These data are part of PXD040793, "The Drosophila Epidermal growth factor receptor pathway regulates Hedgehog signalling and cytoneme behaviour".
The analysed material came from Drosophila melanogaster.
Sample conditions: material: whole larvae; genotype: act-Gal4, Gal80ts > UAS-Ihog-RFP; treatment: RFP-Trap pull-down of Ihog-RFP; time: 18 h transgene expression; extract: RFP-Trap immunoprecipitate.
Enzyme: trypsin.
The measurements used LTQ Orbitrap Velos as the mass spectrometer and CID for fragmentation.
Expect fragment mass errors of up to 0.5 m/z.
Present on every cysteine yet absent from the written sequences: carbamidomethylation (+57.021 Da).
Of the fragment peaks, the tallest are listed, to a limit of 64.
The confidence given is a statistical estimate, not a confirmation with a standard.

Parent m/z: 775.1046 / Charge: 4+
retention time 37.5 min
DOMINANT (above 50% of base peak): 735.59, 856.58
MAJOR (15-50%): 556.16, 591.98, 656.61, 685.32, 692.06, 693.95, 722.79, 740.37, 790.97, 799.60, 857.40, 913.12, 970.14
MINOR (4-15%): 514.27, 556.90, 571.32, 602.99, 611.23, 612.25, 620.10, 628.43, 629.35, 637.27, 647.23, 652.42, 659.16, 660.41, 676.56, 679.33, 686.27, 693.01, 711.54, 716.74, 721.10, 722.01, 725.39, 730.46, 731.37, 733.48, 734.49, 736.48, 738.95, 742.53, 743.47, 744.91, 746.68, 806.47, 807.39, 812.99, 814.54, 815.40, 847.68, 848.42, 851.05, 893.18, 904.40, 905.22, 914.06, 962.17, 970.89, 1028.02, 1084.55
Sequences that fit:
1. AGGSN(+0.98)GSNNGNNNNLNQSAEAGSIENPGKPGR [doubtful]
2. AGGSNGSNN(+0.98)GNNNNLNQSAEAGSIENPGKPGR [doubtful]
3. AGGSNGSNNGNN(+0.98)NNLNQSAEAGSIENPGKPGR [doubtful]
4. AGGSNGSNNGNNN(+0.98)NLNQSAEAGSIENPGKPGR [doubtful]
Neutral mass: 3096.389 Da
Interpreted peaks for the leading candidate: 611.23 y6; 725.39 y7; 591.98 y12 2+; 656.61 y13 2+; 692.06 y14 2+; 735.59 y15 2+; 799.60 y16 2+; 856.58 y17 2+; 913.12 y18 2+; 970.14 y19 2+; 693.95 b15 2+